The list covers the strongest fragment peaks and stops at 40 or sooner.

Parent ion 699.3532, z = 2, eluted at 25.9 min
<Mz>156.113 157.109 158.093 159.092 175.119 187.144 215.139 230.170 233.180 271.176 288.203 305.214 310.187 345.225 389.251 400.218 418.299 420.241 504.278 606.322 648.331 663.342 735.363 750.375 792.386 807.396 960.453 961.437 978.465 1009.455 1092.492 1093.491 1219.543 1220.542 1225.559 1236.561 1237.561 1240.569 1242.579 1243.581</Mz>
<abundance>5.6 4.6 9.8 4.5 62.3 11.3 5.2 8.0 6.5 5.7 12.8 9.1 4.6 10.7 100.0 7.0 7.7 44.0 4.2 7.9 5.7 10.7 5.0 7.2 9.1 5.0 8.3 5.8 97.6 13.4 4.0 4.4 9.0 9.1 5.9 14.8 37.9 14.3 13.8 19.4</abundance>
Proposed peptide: [TMTpro]-DWGSGSDTLR
Conf.: 99%
Chemical formula: C53[13C]7H93N15[15N]2O21
Calculated mass: 1396.6907 Da
Error: +0.8 ppm
Bonds covered: 9 of 9
Organism: Rattus norvegicus
Residues the ladder does not order: none
Matched peaks:
175.119: y1
288.203: y2
389.251: y3
504.278: y4
648.331: y6
735.363: y7
792.386: y8
978.465: y9
420.241: b1
606.322: b2
663.342: b3
750.375: b4
807.396: b5
1009.455: b7
157.109: y1-H2O
158.093: y1-NH3
271.176: y2-NH3
960.453: y9-H2O
961.437: y9-NH3
1092.492: b8-H2O
187.144: int TL-CO
215.139: int TL
159.092: immonium W
305.214: tag ion
1093.491: b8-H2O M+1

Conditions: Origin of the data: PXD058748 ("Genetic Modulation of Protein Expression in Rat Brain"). The biological material was derived from Rattus norvegicus. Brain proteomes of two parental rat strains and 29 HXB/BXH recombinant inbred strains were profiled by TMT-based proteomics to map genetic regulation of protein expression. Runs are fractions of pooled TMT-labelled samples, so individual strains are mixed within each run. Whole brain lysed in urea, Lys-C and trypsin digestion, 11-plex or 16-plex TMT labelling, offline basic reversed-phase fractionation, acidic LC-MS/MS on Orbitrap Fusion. Digestion enzyme: trypsin. Spectra were acquired by HCD fragmentation; the instrument was Orbitrap Fusion.